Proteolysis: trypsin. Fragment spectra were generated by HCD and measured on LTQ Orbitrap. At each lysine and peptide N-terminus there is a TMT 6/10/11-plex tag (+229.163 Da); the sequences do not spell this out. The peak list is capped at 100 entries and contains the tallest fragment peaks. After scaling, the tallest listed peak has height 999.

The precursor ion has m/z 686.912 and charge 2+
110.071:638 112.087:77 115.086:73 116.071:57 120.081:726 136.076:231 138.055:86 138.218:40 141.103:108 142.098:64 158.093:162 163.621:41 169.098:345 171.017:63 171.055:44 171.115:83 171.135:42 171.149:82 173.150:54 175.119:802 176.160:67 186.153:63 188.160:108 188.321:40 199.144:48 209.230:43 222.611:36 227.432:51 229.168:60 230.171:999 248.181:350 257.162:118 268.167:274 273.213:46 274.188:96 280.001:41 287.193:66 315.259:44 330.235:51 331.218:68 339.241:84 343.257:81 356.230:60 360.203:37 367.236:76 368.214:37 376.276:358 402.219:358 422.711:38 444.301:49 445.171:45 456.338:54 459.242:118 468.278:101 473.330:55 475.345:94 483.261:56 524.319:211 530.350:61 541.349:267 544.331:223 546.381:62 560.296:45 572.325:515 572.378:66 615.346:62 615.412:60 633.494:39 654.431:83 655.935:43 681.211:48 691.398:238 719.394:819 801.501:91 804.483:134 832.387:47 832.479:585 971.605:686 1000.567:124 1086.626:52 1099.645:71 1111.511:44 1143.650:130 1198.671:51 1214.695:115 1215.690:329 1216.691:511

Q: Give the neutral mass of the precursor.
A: The calculation (m/z − 1.00728) × 2 returns 1371.809 Da.

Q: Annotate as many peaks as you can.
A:
- whole tag, 230.171
- b5, 719.394
- y1, 175.119
- Imm-F, 120.081
- y9, 971.605
- b6, 832.479
- b4, 572.325
- b2, 402.219
- int PA, 169.098
- int PAV, 268.167
- y5, 541.349
- a5, 691.398
- a4, 544.331
- y5-NH3, 524.319
- y1-NH3, 158.093
- a6, 804.483
- b8, 1000.567
- b3, 459.242
- y2-NH3, 257.162
- int PA-CO, 141.103
- y2, 274.188
- y7, 801.501
- y6, 654.431
- int GL, 171.115
- int VV-CO, 171.149
- Imm-R-NH3, 112.087
- int PAVV, 367.236
- b9, 1099.645
- b1, 287.193
- y3-NH3, 356.230
- y10, 1086.626
- int VV, 199.144

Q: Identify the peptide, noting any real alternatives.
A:
- GDGLFLPAVVR 99%

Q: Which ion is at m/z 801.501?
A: Peak m/z 801.501 -> y7: the last 7 residues (FLPAVVR), charge 1+.

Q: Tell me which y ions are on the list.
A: y1, y2, y5, y6, y7, y9 and y10.

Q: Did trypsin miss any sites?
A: None were missed.